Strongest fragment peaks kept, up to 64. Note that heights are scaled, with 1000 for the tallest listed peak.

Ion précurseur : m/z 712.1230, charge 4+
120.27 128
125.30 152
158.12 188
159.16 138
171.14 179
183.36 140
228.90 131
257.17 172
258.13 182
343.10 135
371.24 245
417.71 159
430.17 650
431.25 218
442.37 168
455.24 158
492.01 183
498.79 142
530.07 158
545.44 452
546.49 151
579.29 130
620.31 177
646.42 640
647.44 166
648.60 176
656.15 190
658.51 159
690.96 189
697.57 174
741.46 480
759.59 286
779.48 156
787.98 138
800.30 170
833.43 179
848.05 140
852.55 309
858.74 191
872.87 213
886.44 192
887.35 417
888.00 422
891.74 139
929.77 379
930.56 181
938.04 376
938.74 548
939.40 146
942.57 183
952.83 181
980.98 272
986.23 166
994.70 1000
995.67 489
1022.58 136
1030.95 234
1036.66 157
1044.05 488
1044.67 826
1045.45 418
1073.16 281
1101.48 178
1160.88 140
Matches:
  ALTRDETWTELERGDTLVLTDGVVR, fairly confident
Formula: C122H201N35O43
Monoisotopic mass: 2844.4618 Da
Mass error: +0.4 ppm
Explained intensity: 28%
Bonds covered: 7 of 24
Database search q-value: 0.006
Neutral mass: 2844.463 Da
Stretches of unproven order: A1-R4, D5-D15, D21-R25
Assignments:
immonium W	159.16
b4	442.37
y5	545.44
y5 13C	546.49
y6	646.42
y6 13C	647.44
a6	658.51
y7	759.59
y8	858.74
b15++	887.35
b16++	938.04
b17++	994.70
b18++	1044.05

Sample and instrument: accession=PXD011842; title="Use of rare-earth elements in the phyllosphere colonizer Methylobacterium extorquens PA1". The origin of the sample is Methylorubrum extorquens PA1. Experimental condition: strain: PA1; material: bacterial cells. Peptides were generated by digestion with trypsin. Instrument and fragmentation method: Orbitrap Fusion, HCD. Fragment m/z values are accurate only to about 0.5.